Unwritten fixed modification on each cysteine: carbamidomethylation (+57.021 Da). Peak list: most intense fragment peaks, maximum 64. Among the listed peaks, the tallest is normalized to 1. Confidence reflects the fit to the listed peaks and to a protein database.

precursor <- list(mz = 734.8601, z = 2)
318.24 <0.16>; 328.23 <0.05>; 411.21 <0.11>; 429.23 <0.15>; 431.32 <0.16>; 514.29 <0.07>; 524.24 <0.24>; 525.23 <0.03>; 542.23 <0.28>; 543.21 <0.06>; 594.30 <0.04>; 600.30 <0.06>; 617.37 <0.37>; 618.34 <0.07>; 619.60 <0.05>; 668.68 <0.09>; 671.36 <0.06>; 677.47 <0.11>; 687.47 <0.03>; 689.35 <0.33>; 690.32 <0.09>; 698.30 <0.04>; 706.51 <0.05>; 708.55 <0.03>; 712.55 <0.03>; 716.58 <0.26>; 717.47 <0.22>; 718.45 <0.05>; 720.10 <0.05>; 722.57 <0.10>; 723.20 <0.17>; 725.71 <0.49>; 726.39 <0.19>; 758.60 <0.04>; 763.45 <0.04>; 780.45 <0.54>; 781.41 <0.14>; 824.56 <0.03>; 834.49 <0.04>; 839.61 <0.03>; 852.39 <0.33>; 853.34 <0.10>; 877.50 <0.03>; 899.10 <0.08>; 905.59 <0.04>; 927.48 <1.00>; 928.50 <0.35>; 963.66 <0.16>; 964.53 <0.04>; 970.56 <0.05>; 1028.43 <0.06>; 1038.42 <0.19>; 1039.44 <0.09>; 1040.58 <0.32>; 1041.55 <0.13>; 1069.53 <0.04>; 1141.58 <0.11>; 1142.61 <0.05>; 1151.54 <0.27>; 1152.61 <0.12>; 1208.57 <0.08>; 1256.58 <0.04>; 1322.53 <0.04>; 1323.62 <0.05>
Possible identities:
1. DPDTLFYWIGNK [99%]
Matched intensity: 77%; Cleavages seen: 11 of 11; Protein's organism: Magallana gigas; Measured neutral mass: 1467.706 Da; Order taken from the database: none
Peak assignments: 318.24 [y3], 328.23 [b3], 411.21 [b4-H2O], 429.23 [b4], 431.32 [y4], 514.29 [a5], 524.24 [b5-H2O], 542.23 [b5], 543.21 [b5 isotope], 600.30 [y5-NH3], 617.37 [y5], 618.34 [y5 isotope], 671.36 [b6-H2O], 677.47 [y11++], 689.35 [b6], 690.32 [b6 isotope], 725.71 [prec-H2O++], 763.45 [y6-NH3], 780.45 [y6], 781.41 [y6 isotope], 834.49 [b7-H2O], 852.39 [b7], 853.34 [b7 isotope], 927.48 [y7], 928.50 [y7 isotope], 1038.42 [b8], 1039.44 [b8 isotope], 1040.58 [y8], 1041.55 [y8 isotope], 1141.58 [y9], 1142.61 [y9 isotope], 1151.54 [b9], 1152.61 [b9 isotope], 1208.57 [b10], 1256.58 [y10], 1322.53 [b11]

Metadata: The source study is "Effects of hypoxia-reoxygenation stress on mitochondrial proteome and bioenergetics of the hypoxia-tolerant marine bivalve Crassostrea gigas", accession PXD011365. The specimen is from Magallana gigas. The sample: material: gill mitochondria; extract: phosphoprotein-enriched mitochondrial proteins. For digestion, trypsin was used. Fragment tolerance: 0.5 m/z.